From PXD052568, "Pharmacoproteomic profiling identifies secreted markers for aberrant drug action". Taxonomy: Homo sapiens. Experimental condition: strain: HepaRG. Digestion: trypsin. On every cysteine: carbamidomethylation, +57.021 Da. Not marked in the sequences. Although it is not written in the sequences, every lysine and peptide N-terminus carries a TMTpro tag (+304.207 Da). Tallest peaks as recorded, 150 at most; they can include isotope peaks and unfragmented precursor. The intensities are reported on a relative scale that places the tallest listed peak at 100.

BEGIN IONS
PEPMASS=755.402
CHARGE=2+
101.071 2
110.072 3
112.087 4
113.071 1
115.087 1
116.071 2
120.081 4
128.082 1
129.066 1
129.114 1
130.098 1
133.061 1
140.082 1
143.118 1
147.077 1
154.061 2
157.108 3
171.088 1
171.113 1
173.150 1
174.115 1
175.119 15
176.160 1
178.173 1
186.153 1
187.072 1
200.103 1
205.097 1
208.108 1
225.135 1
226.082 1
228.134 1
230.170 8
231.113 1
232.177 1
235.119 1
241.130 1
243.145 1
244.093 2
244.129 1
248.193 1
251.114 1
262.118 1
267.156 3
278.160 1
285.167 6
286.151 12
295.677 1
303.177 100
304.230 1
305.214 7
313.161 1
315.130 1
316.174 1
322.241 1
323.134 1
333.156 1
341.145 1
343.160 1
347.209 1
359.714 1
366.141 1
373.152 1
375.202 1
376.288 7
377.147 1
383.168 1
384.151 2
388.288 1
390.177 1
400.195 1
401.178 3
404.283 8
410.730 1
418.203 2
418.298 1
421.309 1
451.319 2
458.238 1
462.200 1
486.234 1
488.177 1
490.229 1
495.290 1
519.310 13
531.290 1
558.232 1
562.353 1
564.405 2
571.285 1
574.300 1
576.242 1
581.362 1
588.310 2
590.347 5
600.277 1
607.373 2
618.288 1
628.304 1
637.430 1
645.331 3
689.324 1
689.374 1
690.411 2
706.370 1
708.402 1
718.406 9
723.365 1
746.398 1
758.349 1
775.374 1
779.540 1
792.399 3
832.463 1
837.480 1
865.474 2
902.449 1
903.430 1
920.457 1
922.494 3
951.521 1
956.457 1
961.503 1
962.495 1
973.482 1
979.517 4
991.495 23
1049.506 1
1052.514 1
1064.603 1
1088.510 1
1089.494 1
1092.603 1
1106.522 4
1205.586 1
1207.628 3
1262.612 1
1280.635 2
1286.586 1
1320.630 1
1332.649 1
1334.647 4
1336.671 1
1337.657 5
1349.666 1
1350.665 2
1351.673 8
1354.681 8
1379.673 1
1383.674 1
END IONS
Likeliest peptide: VDAQFGGIDQR
Estimated confidence: near certain, 99%
PTMs: only the fixed ones | Chemical formula: C59[13C]7H105N17[15N]2O21 | Bond coverage: 10 of 10 | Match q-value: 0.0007 | Protein's organism: Homo sapiens | Neutral mass: 1508.789 Da | Residues whose order the peaks leave open: none
What each peak is: y2 at 303.177, y9 at 991.495, y1 at 175.119, b2 at 519.310, y2-NH3 at 286.151, b4 at 718.406, b1 at 404.283, a1 at 376.288, tag ion at 305.214, y2-H2O at 285.167, b3 at 590.347, y10 at 1106.522, b7 at 979.517, immonium F at 120.081, immonium R-NH3 at 112.087, y6 at 645.331, b9 at 1207.628, y3-NH3 at 401.178, y7 at 792.399, b6 at 922.494, y1-H2O at 157.108, b5 at 865.474, int DQ at 244.093, immonium Q at 101.071, a4 at 690.411, y3 at 418.203, y5 at 588.310, int DAQ at 315.130, int FGG at 262.118, int GGID at 343.160, y6-NH3 at 628.304, int AQ at 200.103, y8 at 920.457, a5 at 837.480, a3 at 562.353, b8 at 1092.603, int GI-CO at 143.118, y10-NH3 at 1089.494, int FG at 205.097, y9-H2O at 973.482, y7-NH3 at 775.374, int GI at 171.113, y8-NH3 at 903.430, b7-H2O at 961.503, int GGI at 228.134, a8 at 1064.603, int DA at 187.072, immonium R at 129.114, int FGGI at 375.202, y8-H2O at 902.449, int QFGG at 390.177, int DAQF at 462.200, y4 at 531.290, y3-H2O at 400.195, int QFG at 333.156, y5-NH3 at 571.285, y10-H2O at 1088.510, parent-H2O^2+ at 746.398, a7 at 951.521